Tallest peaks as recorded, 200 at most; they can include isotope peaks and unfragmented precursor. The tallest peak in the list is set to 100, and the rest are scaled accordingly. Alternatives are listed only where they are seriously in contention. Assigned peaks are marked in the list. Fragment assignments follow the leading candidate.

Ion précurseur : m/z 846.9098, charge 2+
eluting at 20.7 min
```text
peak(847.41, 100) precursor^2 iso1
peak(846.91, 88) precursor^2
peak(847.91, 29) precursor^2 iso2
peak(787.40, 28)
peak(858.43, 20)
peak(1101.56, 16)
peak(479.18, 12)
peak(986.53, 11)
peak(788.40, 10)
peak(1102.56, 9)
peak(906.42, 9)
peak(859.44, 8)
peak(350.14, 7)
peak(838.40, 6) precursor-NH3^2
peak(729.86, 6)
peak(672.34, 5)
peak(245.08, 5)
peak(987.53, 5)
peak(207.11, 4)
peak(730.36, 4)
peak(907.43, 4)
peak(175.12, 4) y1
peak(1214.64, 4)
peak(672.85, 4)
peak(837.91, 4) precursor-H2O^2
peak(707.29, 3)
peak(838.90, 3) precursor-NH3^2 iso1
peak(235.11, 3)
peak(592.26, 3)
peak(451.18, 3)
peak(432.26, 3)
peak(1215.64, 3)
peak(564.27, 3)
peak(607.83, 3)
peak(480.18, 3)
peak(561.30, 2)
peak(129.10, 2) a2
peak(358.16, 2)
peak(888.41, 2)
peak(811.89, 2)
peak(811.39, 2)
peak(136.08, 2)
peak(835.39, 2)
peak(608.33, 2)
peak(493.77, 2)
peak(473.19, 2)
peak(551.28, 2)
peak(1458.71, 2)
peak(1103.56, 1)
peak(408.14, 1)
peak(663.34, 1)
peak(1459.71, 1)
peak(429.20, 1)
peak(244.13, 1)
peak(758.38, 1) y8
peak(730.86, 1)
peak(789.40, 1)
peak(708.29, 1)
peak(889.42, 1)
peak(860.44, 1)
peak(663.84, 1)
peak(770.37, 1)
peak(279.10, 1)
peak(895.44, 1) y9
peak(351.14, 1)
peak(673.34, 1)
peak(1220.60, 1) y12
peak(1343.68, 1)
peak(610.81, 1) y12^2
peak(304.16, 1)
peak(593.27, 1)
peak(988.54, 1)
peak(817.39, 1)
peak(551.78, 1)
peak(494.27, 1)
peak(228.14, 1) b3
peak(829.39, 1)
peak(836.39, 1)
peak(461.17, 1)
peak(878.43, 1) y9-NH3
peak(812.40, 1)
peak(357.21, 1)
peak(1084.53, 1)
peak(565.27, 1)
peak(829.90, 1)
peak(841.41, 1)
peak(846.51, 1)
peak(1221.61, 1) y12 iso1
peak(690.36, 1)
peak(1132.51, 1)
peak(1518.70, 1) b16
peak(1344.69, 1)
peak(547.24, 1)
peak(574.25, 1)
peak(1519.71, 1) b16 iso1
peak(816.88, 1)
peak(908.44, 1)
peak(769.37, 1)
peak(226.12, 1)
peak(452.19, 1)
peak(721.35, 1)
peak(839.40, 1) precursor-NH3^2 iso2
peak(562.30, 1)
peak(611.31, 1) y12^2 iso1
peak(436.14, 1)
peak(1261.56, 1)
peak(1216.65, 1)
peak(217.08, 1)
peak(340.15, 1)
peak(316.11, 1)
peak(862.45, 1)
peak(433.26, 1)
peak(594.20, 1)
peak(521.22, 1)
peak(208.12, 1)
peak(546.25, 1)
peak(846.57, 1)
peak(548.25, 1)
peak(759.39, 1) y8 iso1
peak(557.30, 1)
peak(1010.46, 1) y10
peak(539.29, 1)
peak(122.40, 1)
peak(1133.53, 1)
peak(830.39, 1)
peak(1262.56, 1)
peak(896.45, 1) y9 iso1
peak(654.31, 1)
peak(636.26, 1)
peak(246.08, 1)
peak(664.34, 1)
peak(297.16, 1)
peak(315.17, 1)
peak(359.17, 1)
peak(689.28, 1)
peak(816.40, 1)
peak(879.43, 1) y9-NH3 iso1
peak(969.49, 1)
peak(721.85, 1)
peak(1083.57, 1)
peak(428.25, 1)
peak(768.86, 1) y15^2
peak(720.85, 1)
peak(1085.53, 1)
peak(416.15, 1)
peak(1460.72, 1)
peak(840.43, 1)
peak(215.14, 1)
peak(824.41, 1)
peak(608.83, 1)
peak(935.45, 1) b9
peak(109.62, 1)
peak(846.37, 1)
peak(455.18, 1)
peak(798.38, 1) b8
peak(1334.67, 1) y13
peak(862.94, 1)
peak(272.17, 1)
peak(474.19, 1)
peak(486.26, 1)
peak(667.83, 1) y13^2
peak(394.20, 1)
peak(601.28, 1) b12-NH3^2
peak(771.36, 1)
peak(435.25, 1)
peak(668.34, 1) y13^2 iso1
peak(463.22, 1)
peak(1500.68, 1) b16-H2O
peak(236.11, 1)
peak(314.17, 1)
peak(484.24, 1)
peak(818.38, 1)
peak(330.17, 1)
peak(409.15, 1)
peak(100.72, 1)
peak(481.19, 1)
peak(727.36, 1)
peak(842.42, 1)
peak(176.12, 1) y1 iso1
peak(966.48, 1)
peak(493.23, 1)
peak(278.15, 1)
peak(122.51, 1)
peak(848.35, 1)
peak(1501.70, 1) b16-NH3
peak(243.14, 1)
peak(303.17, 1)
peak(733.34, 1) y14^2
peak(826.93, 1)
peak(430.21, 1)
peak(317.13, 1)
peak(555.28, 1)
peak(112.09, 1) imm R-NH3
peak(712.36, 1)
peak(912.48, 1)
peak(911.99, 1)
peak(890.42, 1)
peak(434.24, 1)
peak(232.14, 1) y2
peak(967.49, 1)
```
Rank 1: GVAMNPIDHP(ox)LGGGEGR
ID confidence: outside chance
Other possibilities: none in contention

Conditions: Species in the dataset: Nitratidesulfovibrio vulgaris str. Hildenborough and Methanococcus maripaludis S2. Conditions of this sample: material: whole cells; medium: CCMA medium, anaerobic, 37 °C; time: stationary phase. Enzyme: trypsin. MS2 spectra: HCD, acquired on Orbitrap Exploris 480.